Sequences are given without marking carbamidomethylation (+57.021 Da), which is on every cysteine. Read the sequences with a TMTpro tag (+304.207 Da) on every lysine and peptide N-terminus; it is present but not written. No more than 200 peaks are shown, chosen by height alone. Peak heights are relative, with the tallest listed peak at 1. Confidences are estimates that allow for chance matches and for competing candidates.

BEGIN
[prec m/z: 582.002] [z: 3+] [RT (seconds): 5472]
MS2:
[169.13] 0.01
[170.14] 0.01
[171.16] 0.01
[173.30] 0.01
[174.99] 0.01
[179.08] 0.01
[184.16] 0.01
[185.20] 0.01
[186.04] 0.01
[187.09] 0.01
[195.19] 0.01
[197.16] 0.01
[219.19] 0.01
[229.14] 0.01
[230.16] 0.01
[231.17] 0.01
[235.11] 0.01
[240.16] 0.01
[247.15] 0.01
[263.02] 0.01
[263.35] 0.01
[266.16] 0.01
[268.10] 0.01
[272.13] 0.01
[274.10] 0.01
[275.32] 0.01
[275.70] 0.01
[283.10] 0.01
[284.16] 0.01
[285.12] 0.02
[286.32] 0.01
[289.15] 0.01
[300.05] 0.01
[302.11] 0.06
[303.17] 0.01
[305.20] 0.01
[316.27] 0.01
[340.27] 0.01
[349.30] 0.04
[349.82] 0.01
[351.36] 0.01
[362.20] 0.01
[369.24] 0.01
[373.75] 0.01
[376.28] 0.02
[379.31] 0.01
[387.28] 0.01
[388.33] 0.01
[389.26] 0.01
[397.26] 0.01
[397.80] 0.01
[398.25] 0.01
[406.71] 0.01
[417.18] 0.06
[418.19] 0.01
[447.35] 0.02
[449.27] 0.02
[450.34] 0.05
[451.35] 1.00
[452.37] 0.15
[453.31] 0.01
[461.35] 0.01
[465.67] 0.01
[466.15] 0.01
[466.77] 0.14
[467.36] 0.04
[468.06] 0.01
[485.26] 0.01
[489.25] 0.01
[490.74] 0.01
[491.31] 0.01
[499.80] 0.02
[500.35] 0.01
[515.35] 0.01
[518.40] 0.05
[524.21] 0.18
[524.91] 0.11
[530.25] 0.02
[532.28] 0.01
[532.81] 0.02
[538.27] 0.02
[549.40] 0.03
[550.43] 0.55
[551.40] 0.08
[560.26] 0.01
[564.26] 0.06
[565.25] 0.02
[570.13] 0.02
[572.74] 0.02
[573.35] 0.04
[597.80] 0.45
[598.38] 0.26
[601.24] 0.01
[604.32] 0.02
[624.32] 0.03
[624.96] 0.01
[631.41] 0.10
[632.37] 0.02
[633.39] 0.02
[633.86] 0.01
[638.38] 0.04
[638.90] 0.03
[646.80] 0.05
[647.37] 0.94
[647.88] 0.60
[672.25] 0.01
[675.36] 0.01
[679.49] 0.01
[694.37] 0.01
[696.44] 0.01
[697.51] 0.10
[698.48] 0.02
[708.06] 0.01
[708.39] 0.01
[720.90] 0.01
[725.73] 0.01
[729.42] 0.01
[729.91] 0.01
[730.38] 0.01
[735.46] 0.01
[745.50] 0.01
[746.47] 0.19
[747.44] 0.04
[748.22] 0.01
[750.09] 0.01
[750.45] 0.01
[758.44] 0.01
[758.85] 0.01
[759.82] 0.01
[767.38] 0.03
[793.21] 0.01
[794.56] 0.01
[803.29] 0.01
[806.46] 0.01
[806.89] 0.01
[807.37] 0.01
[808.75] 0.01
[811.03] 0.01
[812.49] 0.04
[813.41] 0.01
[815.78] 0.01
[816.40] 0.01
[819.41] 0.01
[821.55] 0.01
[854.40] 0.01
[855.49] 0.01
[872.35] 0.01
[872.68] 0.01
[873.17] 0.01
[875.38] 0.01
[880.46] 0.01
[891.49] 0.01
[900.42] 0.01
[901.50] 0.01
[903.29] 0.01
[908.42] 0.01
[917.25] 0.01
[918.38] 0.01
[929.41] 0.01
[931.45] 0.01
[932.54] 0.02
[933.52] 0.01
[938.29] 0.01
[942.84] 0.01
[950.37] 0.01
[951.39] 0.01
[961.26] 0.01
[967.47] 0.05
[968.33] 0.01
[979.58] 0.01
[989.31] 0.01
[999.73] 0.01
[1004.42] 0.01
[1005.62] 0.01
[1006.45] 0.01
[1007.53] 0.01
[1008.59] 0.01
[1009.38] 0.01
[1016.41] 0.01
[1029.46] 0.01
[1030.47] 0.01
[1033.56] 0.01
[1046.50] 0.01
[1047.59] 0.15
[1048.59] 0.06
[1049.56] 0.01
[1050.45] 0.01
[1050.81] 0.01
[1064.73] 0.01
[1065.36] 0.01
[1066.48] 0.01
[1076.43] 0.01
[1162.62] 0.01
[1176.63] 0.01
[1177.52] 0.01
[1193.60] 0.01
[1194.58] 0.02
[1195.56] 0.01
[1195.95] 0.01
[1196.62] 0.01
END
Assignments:
- y1, 451.35
- y2, 550.43
- y3, 697.51
- y3++, 349.30
- y4, 812.49
- y5++, 499.80
- b1, 376.28
- b2, 447.35
- b3, 518.40
- b4, 631.41
- b5, 746.47
- b6, 932.54
- b6++, 466.77
- b7, 1047.59
- b7++, 524.21
- b8++, 597.80
- b9++, 647.37
- b9-H2O++, 638.38
- y1 iso1, 452.37
- y2 iso1, 551.40
- b4 iso1, 632.37
- y3 iso1, 698.48
- b5 iso1, 747.44
- y4 iso1, 813.41
- b6 iso1, 933.52
- b7 iso1, 1048.59
Candidate: AAALDWDFVK, probability 99%
Theoretical neutral mass: 1742.9853 Da
Explained intensity: 66%
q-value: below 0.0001
Organism: Streptomyces formicae
Measured neutral mass: 1742.984 Da
Order taken from the database: none

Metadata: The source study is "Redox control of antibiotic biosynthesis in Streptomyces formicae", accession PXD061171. Species sampled: Streptomyces formicae. Sample details: material: whole-cell biomass; medium: SFM agar; time: 5 days growth. The digestion used trypsin. Tandem mass spectra were obtained on Orbitrap Eclipse by means of CID fragmentation. The fragment scans are low resolution (about ±0.5 m/z).